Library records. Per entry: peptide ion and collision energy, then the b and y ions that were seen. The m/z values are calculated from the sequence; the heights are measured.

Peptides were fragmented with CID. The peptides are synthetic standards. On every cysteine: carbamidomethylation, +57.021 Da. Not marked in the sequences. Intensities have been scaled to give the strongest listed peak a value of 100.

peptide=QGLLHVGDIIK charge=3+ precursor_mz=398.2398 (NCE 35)
m=130.602 i=11 <y2^2>
m=147.113 i=21 <y1>
m=244.658 i=3 <y4^2>
m=260.197 i=8 <y2>
m=275.161 i=5 <b5^2>
m=322.703 i=21 <y6^2>
m=324.695 i=3 <b6^2>
m=373.281 i=34 <y3>
m=391.232 i=11 <y7^2>
m=410.719 i=3 <b8^2>
m=447.774 i=100 <y8^2>
m=488.308 i=13 <y4>
m=504.316 i=16 <y9^2>
m=523.803 i=16 <b10^2>
m=532.827 i=34 <y10^2>
m=545.329 i=87 <y5>
m=644.398 i=66 <y6>

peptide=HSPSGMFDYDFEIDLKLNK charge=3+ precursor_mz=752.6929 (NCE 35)
m=225.098 i=6 <b2>
m=261.156 i=2 <y2>
m=308.213 i=4 <y5^2>
m=374.240 i=3 <y3>
m=422.269 i=5 <y7^2>
m=486.790 i=2 <y8^2>
m=502.335 i=6 <y4>
m=511.705 i=1 <b9^2>
m=560.324 i=14 <y9^2>
m=597.245 i=4 <b6>
m=615.419 i=10 <y5>
m=617.838 i=2 <y10^2>
m=642.753 i=2 <b11^2>
m=699.369 i=11 <y11^2>
m=707.274 i=8 <b12^2>
m=730.446 i=17 <y6>
m=744.313 i=5 <b7>
m=763.816 i=1 <b13^2>
m=821.330 i=1 <b14^2>
m=843.530 i=13 <y7>
m=859.340 i=7 <b8>
m=895.937 i=1 <y14^2>
m=967.964 i=2 <y16^2>
m=972.572 i=8 <y8>
m=998.461 i=4 <b17^2>
m=1016.490 i=100 <y17^2>
m=1022.404 i=3 <b9>
m=1055.483 i=5 <b18^2>
m=1060.006 i=21 <y18^2>
m=1119.641 i=12 <y9>
m=1137.431 i=5 <b10>
m=1234.668 i=2 <y10>
m=1284.499 i=2 <b11>
m=1397.731 i=4 <y11>
m=1413.542 i=3 <b12>

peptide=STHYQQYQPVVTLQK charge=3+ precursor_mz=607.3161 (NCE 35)
m=373.167 i=1 <b6^2>
m=388.255 i=1 <y3>
m=392.750 i=44 <y7^2>
m=454.698 i=15 <b7^2>
m=456.779 i=3 <y8^2>
m=489.303 i=6 <y4>
m=518.728 i=74 <b8^2>
m=538.311 i=3 <y9^2>
m=567.254 i=4 <b9^2>
m=588.372 i=9 <y5>
m=617.268 i=4 <b5>
m=666.370 i=3 <y11^2>
m=687.440 i=3 <y6>
m=745.326 i=6 <b6>
m=784.493 i=100 <y7>
m=837.418 i=1 <b14^2>
m=908.390 i=5 <b7>
m=912.551 i=4 <y8>
m=1036.448 i=16 <b8>

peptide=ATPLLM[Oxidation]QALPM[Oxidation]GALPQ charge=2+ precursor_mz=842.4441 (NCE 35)
m=244.129 i=7 <y2>
m=357.213 i=5 <y3>
m=496.313 i=2 <b5>
m=632.307 i=1 <y6>
m=643.348 i=4 <b6>
m=729.360 i=100 <y7>
m=771.407 i=2 <b7>
m=913.481 i=2 <y9>
m=955.528 i=66 <b9>
m=1041.540 i=4 <y10>
m=1188.575 i=4 <y11>
m=1199.616 i=2 <b11>
m=1301.659 i=3 <y12>
m=1327.675 i=9 <b13>
m=1440.759 i=49 <b14>

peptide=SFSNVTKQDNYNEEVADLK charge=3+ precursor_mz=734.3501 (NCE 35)
m=235.108 i=5 <b2>
m=260.197 i=11 <y2>
m=322.140 i=2 <b3>
m=375.224 i=7 <y3>
m=436.183 i=2 <b4>
m=446.261 i=13 <y4>
m=459.232 i=5 <y8^2>
m=504.243 i=3 <b9^2>
m=535.251 i=17 <b5>
m=540.764 i=6 <y9^2>
m=545.329 i=14 <y5>
m=561.265 i=6 <b10^2>
m=597.786 i=4 <y10^2>
m=636.299 i=4 <b6>
m=642.796 i=41 <b11^2>
m=655.299 i=2 <y11^2>
m=674.372 i=25 <y6>
m=699.818 i=5 <b12^2>
m=719.328 i=7 <y12^2>
m=764.394 i=15 <b7>
m=783.376 i=11 <y13^2>
m=803.415 i=24 <y7>
m=828.860 i=9 <b14^2>
m=833.900 i=76 <y14^2>
m=878.395 i=8 <b15^2>
m=883.434 i=15 <y15^2>
m=892.452 i=4 <b8>
m=913.913 i=7 <b16^2>
m=917.457 i=36 <y8>
m=940.455 i=21 <y16^2>
m=971.427 i=18 <b17^2>
m=983.971 i=100 <y17^2>
m=1007.479 i=5 <b9>
m=1027.969 i=6 <b18^2>
m=1080.521 i=9 <y9>
m=1121.522 i=5 <b10>
m=1194.564 i=3 <y10>
m=1284.585 i=8 <b11>
m=1309.591 i=1 <y11>

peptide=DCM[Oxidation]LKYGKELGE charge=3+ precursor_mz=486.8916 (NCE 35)
m=148.060 i=10 <y1>
m=205.082 i=8 <y2>
m=276.065 i=16 <b2>
m=316.666 i=2 <y6^2>
m=318.166 i=1 <y3>
m=332.643 i=14 <b5^2>
m=398.198 i=29 <y7^2>
m=414.175 i=10 <b6^2>
m=423.100 i=25 <b3>
m=442.686 i=9 <b7^2>
m=447.209 i=2 <y4>
m=462.245 i=15 <y8^2>
m=506.733 i=1 <b8^2>
m=518.787 i=21 <y9^2>
m=536.184 i=25 <b4>
m=571.254 i=5 <b9^2>
m=575.304 i=9 <y5>
m=592.305 i=100 <y10^2>
m=627.797 i=16 <b10^2>
m=632.325 i=47 <y6>
m=656.307 i=43 <b11^2>
m=664.279 i=12 <b5>
m=672.320 i=9 <y11^2>
m=795.388 i=38 <y7>
m=827.343 i=4 <b6>
m=884.364 i=1 <b7>
m=1036.567 i=2 <y9>

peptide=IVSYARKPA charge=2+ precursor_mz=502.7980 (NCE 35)
m=187.108 i=14 <y2>
m=213.160 i=16 <b2>
m=300.192 i=5 <b3>
m=315.203 i=2 <y3>
m=353.206 i=4 <y6^2>
m=396.722 i=63 <y7^2>
m=409.748 i=3 <b7^2>
m=446.256 i=31 <y8^2>
m=458.274 i=27 <b8^2>
m=463.255 i=2 <b4>
m=471.304 i=10 <y4>
m=542.341 i=13 <y5>
m=690.393 i=3 <b6>
m=705.404 i=11 <y6>
m=792.436 i=100 <y7>
m=818.488 i=23 <b7>
m=891.505 i=2 <y8>

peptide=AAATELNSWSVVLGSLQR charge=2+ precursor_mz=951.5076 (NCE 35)
m=303.178 i=3 <y2>
m=416.262 i=9 <y3>
m=444.209 i=2 <b5>
m=503.294 i=16 <y4>
m=557.293 i=7 <b6>
m=560.315 i=85 <y5>
m=671.336 i=6 <b7>
m=673.399 i=97 <y6>
m=729.907 i=3 <y13^2>
m=758.368 i=18 <b8>
m=772.468 i=75 <y7>
m=794.428 i=2 <y14^2>
m=844.952 i=10 <y15^2>
m=871.536 i=36 <y8>
m=880.471 i=10 <y16^2>
m=915.989 i=4 <y17^2>
m=958.568 i=100 <y9>
m=1031.479 i=9 <b10>
m=1130.548 i=12 <b11>
m=1144.647 i=60 <y10>
m=1229.616 i=32 <b12>
m=1231.679 i=42 <y11>
m=1342.700 i=30 <b13>
m=1345.722 i=35 <y12>
m=1399.722 i=7 <b14>
m=1458.806 i=17 <y13>
m=1486.754 i=6 <b15>
m=1587.849 i=6 <y14>
m=1599.838 i=2 <b16>
m=1727.896 i=5 <b17>